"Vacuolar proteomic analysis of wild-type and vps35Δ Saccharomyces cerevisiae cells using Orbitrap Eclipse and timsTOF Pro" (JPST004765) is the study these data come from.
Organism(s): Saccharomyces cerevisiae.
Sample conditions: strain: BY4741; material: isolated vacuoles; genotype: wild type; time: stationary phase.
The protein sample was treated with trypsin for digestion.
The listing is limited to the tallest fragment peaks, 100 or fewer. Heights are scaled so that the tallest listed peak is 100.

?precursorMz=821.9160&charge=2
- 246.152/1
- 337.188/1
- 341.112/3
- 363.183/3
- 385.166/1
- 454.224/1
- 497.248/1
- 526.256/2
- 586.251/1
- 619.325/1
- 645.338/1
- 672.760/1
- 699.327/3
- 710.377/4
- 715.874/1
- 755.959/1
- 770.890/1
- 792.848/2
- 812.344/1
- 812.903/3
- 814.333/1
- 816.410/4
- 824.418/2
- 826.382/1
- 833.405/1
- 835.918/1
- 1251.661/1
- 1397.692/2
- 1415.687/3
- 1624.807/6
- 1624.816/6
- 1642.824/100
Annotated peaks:
y3: 363.183
y7: 816.410
y12: 1415.687
b5: 586.251
b6: 699.327
y12-H2O: 1397.692
b8-NH3 2+: 454.224
prec-H2O 2+: 812.903
prec: 1642.824
Assignment: NLENDLKPQIDSEK (good)
Modifications: none
Monoisotopic mass: 1641.8210 Da
Precursor error: -2.1 ppm
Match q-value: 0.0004
From protein: Uncharacterized protein YKL063C (YKL063C, P35725)
Protein positions: 119-132
Species: Saccharomyces cerevisiae
Order not fixed by the main ion series: N1-L2, E3-D5, P8-D11, S12-K14